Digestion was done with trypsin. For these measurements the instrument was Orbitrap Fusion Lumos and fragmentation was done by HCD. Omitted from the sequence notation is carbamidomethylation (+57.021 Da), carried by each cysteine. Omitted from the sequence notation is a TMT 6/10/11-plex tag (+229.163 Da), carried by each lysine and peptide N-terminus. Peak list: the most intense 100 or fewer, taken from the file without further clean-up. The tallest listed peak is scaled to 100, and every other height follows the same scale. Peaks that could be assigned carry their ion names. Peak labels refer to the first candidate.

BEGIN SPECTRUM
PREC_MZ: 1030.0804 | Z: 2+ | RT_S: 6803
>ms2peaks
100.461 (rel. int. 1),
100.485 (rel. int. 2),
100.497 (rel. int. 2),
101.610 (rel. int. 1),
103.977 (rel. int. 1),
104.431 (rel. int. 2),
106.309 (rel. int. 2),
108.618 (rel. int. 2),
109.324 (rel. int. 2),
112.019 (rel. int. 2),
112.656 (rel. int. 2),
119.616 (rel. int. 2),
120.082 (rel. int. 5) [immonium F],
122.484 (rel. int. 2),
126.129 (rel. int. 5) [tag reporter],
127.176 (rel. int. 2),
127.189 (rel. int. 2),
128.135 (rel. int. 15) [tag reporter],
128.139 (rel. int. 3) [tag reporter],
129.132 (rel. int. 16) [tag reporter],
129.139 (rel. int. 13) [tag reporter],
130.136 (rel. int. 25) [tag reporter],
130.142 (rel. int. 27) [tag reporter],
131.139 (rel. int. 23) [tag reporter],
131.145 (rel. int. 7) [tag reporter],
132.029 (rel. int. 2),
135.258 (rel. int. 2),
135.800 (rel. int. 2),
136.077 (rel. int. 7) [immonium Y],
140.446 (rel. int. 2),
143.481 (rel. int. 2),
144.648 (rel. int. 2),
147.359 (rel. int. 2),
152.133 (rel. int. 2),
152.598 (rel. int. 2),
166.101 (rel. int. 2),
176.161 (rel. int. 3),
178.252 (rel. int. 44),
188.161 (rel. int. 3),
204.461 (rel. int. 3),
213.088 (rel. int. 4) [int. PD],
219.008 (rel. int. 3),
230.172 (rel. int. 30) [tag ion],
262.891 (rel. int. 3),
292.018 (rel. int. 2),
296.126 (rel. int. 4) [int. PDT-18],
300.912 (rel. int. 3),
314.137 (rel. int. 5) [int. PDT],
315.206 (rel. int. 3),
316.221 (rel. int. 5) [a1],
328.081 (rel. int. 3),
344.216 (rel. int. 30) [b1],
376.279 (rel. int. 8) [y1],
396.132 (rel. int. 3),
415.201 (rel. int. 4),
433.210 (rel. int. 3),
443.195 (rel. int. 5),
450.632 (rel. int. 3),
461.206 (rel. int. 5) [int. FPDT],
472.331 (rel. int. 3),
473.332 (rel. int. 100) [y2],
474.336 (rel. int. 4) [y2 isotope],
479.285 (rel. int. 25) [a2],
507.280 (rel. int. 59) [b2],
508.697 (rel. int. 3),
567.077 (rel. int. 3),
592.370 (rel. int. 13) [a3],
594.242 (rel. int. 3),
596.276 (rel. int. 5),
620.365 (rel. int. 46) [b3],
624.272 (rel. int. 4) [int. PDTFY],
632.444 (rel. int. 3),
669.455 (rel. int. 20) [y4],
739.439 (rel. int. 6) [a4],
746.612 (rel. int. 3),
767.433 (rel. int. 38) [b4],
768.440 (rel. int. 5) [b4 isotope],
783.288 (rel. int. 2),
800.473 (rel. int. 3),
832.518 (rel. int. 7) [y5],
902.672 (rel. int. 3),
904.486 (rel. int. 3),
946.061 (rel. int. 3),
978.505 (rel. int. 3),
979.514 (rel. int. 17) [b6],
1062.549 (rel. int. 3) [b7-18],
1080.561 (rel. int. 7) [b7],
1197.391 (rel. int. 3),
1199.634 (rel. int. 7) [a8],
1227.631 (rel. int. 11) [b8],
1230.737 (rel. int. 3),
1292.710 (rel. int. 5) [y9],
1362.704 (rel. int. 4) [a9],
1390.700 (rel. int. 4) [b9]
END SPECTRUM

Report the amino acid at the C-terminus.
Lysine, symbol K.

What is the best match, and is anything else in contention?
1) NYIFPDTFYPVPK (prob. 99%)

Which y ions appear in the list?
y1, y2, y4, y5 and y9.

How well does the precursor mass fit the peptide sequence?
Expected m/z 1030.0689; deviation +11.2 ppm.